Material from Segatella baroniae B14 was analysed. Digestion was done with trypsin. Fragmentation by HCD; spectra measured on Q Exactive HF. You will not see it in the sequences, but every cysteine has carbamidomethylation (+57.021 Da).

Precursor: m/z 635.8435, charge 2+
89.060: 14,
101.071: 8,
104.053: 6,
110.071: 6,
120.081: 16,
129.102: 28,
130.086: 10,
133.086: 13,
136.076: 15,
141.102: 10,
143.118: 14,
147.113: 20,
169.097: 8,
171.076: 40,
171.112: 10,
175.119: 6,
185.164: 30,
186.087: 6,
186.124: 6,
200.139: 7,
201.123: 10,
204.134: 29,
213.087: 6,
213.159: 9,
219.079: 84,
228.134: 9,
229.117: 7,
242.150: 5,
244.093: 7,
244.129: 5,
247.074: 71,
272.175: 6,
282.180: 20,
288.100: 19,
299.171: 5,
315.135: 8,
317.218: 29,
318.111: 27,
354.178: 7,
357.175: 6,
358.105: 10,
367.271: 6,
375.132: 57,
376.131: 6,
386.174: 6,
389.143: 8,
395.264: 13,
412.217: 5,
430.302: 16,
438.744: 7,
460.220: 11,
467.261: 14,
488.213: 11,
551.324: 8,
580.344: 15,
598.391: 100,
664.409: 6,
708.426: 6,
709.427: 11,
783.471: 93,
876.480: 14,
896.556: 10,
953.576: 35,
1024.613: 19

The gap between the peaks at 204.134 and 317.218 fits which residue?
Observed difference: 113.084. Matching residue: leucine or isoleucine (L/I). Residue mass: 113.084.

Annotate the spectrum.
147.113 y1; 204.134 y2; 317.218 y3; 430.302 y4; 598.391 y6; 783.471 y8; 896.556 y9; 953.576 y10; 1024.613 y11; 247.074 b2; 318.111 b3; 375.132 b4; 488.213 b5; 129.102 y1-H2O; 130.086 y1-NH3; 186.124 y2-H2O; 709.427 y7-NH3; 219.079 a2; 460.220 a5; 141.102 int. PA-CO; 143.118 int. GI-CO; 169.097 int. PA; 171.112 int. GI; 186.087 int. GQ; 228.134 int. GIG; 242.150 int. AGI; 282.180 int. PAL; 299.171 int. IGQ; 354.178 int. GQPA; 395.264 int. PALL; 101.071 immonium Q; 104.053 immonium M

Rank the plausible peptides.
1) DMAGIGQPALLGK	almost certain

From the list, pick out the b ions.
b2, b3, b4 and b5.

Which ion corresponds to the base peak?
What appears at m/z 598.391 is y6, namely the last 6 residues (PALLGK), charge 1+.